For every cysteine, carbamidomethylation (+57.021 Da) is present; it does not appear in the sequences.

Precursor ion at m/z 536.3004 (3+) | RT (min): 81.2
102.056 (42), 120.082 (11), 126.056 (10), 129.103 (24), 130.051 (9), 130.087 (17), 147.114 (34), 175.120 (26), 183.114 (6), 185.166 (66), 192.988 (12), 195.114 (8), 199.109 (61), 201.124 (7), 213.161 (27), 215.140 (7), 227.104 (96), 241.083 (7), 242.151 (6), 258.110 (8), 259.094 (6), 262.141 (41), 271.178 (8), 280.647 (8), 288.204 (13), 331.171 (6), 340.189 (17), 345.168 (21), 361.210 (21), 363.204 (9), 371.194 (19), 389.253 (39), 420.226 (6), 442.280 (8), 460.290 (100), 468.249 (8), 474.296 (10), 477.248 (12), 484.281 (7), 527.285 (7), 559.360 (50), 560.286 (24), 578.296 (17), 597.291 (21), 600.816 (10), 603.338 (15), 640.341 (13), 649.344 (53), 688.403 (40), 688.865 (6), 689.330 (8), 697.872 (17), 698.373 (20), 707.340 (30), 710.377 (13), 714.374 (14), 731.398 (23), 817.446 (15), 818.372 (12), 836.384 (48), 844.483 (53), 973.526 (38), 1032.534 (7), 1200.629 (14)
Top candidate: LVPPPAGGTEEVATIR
Assignment confidence: 99%
Mass error: +4.2 ppm
Explained intensity: 43%
From protein: Alpha-2-macroglobulin-like protein 1 (A2ML1, A8K2U0)
Species: Homo sapiens
Measured neutral mass: 1605.879 Da
Order not shown by the fragments: L1-V2, P5-A6, G7-T9
Ion assignments:
175.120,y1
288.204,y2
389.253,y3
460.290,y4
559.360,y5
688.403,y6
817.446,y7
1032.534,y10
1200.629,y12
600.816,y12²⁺
649.344,y13²⁺
697.872,y14²⁺
213.161,b2
271.178,y2-NH3
442.280,y4-H2O
640.341,y13-H2O²⁺
688.865,y14-H2O²⁺
185.166,a2
363.204,internal PPPA
420.226,internal PPPAG
477.248,internal PPPAGG
102.056,E immonium
698.373,y14²⁺ M+1

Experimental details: The sample derives from Homo sapiens. Sample details: material: saliva; clinical group: healthy; fraction: 2. Fragmentation mode: HCD.